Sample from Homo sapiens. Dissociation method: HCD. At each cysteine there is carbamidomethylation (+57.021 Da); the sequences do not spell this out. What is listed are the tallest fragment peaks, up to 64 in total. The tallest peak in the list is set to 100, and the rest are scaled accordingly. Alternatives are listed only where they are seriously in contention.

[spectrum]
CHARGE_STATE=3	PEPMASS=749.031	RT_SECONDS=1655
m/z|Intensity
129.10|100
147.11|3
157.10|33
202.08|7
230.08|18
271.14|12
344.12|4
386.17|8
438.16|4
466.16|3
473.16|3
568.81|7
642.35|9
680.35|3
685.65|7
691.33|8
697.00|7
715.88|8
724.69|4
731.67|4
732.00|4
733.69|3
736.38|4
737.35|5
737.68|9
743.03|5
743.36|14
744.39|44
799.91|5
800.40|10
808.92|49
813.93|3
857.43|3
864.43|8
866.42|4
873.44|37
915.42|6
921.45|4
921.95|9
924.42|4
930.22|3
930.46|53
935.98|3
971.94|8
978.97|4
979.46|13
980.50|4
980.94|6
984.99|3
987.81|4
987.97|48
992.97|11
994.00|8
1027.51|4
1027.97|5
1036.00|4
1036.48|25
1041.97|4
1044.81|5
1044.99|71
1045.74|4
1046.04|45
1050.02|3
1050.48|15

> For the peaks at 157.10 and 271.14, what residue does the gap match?
Difference 114.04, in line with asparagine (N) (residue mass 114.04).

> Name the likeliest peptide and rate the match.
{"GVNDNEEGFFSARGHRPLDK": 0.99}

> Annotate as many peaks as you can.
147.11: y1, 568.81: y10++, 642.35: y11++, 715.88: y12++, 744.39: y13++, 808.92: y14++, 873.44: y15++, 930.46: y16++, 987.97: y17++, 1044.99: y18++, 697.00: y18+++, 157.10: b2, 271.14: b3, 386.17: b4, 799.91: y14-H2O++, 800.40: y14-NH3++, 864.43: y15-H2O++, 921.45: y16-H2O++, 921.95: y16-NH3++, 978.97: y17-H2O++, 979.46: y17-NH3++, 1036.48: y18-NH3++, 129.10: a2, 743.03: precursor-H2O+++, 743.36: precursor-NH3+++, 202.08: internal ND-CO, 230.08: internal ND, 344.12: internal NDN, 473.16: internal NDNE